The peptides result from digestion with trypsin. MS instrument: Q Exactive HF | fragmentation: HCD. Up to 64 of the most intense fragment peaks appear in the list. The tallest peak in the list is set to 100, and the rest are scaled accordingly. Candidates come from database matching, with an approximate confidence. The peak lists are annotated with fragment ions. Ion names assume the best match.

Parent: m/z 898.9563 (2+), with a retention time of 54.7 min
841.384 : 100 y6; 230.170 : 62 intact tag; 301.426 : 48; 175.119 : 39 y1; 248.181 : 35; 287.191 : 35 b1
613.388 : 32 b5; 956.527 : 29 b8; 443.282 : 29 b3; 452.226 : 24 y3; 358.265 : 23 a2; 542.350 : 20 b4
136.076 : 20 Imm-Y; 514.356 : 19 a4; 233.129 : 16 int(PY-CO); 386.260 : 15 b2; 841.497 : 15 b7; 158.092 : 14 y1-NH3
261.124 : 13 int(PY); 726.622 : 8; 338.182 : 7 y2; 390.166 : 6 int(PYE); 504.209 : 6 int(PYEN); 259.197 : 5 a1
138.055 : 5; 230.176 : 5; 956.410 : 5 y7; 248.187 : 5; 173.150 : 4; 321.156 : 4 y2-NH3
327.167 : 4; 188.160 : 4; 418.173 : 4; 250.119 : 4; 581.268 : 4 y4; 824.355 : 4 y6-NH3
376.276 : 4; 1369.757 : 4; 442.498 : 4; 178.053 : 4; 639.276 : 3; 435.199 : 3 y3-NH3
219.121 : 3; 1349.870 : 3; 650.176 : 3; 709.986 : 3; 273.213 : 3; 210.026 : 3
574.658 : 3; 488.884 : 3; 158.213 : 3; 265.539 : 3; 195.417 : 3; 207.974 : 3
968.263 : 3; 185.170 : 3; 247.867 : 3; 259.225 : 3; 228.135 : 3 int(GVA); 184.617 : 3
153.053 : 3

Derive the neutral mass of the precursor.
1795.898 Da = 2 × (m/z − 1.00728).

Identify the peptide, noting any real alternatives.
{"(tmt)-GVGVALDDPYENYR": "confident, 99%"}

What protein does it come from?
Calcium homeostasis endoplasmic reticulum protein (Cherp, Q8CGZ0), residues 894 to 907.